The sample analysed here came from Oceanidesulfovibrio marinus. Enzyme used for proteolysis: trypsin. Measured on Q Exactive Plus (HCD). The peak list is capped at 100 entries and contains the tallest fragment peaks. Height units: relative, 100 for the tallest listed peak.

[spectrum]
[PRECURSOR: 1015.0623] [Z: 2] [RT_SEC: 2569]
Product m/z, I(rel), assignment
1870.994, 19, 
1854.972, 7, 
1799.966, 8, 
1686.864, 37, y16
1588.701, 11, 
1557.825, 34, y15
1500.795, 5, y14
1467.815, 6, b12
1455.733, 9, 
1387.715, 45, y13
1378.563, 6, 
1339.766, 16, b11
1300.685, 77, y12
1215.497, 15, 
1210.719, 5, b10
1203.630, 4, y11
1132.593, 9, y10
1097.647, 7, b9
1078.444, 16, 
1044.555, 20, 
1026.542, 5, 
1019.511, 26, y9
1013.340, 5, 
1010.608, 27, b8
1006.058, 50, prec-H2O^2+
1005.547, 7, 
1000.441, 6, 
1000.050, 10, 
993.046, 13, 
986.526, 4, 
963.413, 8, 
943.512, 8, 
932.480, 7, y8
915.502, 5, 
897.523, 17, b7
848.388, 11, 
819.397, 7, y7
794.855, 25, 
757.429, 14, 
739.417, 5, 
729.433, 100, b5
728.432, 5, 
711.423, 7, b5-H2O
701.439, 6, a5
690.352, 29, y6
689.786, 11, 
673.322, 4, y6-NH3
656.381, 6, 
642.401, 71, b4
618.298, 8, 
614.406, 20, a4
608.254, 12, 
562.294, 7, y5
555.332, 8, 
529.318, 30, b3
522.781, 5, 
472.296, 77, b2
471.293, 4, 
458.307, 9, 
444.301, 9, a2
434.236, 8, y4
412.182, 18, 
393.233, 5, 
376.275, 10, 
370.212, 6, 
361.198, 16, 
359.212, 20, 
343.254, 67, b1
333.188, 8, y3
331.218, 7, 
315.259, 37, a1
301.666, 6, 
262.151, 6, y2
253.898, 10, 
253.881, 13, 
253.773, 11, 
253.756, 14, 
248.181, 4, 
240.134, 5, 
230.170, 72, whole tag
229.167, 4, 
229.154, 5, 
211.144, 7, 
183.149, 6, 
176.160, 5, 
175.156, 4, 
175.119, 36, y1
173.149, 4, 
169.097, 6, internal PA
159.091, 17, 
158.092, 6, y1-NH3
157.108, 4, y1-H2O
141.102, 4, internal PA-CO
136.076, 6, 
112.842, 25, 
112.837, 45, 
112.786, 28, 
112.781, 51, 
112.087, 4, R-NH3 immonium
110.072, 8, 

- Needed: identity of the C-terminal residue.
  That is arginine (R).

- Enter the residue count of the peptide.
  Residues: 17.

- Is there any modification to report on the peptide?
  Yes, modified as follows: a TMT 6/10/11-plex tag on the N-terminus.

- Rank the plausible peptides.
  [TMT6plex]-IEGLSPAISLEQQTASR
P(correct): 0.99

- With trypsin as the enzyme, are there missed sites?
  No site was missed.

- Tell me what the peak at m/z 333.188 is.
  m/z 333.188 is y3: the last 3 residues (ASR), charge 1+.

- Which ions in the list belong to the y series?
  y1, y2, y3, y4, y5, y6, y7, y8, y9, y10, y11, y12, y13, y14, y15 and y16.